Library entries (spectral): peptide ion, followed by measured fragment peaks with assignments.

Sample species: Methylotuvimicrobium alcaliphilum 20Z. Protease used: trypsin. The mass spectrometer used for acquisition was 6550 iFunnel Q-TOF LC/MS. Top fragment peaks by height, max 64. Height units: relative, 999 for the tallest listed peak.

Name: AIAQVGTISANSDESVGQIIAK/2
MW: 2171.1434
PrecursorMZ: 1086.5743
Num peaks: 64
101.070 122 Q immonium
147.112 421 y1
185.128 272 b2
200.100 367
218.149 791 y2
228.128 104
230.145 110
256.167 239 b3
268.166 84
273.193 197
299.173 273 AQV internal
313.202 222
331.234 999 y3
332.234 156
369.190 176
384.222 771 b4
386.226 147
395.228 163
412.250 176
422.246 88
438.270 230
440.246 92
444.316 318 y4
455.296 400 a5
456.293 111
466.267 245 b5-NH3
483.294 824 b5
540.314 291 b6
552.313 112
572.371 94 y5
606.321 118
613.365 130 a7
623.351 195 b7-H2O
624.346 170 b7-NH3
626.385 82
629.397 768 y6
637.361 105
641.365 449 b7
727.456 112
728.469 127 y7
736.436 823 b8-H2O
754.444 900 b8
815.496 186 y8
823.468 136 b9-H2O
824.468 162
842.477 102
876.495 149
894.510 154 b10-H2O
895.516 287
944.542 204 y9
958.996 227 y19 2+
994.523 195 y20 2+
1013.525 88
1028.564 87
1059.566 148 y10
1077.582 342 precursor-H2O 2+
1078.078 571 precursor-NH3 2+
1089.504 87
1146.599 255 y11
1181.869 102
1260.650 282 y12
1331.682 243 y13
1358.677 130
1418.714 881 y14
Est. probability: 99%